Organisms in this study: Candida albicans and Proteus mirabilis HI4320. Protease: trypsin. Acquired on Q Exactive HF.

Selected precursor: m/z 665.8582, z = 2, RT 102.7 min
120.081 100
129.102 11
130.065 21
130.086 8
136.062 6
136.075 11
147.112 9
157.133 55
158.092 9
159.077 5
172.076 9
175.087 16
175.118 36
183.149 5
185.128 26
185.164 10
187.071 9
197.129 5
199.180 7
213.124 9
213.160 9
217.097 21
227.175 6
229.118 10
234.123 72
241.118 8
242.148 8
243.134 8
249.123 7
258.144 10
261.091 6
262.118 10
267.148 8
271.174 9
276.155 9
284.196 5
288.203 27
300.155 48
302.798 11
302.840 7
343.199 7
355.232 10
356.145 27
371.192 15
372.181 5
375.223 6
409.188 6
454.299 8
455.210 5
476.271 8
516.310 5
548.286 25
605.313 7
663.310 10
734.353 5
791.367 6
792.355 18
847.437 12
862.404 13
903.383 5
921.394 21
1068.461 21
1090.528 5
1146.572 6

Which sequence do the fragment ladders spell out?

The precursor m/z of 665.8582 at charge 2+ translates to a neutral mass of 1329.702 Da.

In the y series, reading runs from the C-terminus and begins at water plus a proton (19.018):
y1 147.112: +128.094 = K
y2 276.155: +129.043 = E
y3 375.223: +99.068 = V
y4 476.271: +101.048 = T
y5 605.313: +129.042 = E
y6 734.353: +129.040 = E
y7 847.437: +113.084 = L/I
Step from the final y ion to the whole peptide (MH+): 483.27 = residues not identified by this step

b ladder, starting at 1.007 for a proton, read from the N-terminus:
b2 185.128: +184.121 = maybe A + L/I; order not shown
b3 300.155: +115.027 = D
b4 371.192: +71.037 = A

Given the precursor mass, the b ion at 371.192 and the y ion at 847.437 break bonds that are 113.09 apart: L/I

From these steps alone: (184.121 Da)DALLEETVEK. L is written for L/I.

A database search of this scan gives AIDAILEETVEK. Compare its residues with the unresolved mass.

Gap 184.121 -> AI (184.121)
Whole peptide: calculated 1329.703 Da, measured 1329.702.

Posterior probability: 99%
Annotated peaks:
129.102  y1-H2O
130.086  y1-NH3
147.112  y1
157.133  a2
185.128  b2
258.144  y2-H2O
276.155  y2
300.155  b3
343.199  a4
371.192  b4
375.223  y3
476.271  y4
605.313  y5
734.353  y6
847.437  y7
Probable second peptide in the scan: NFFEEDMEIR, charge 2, m/z 665.29; its peaks: y1 175.118, b2 262.118, y2 288.203, b3 409.188, y4 548.286, y5 663.310, y6 792.355, y7 921.394, y8 1068.461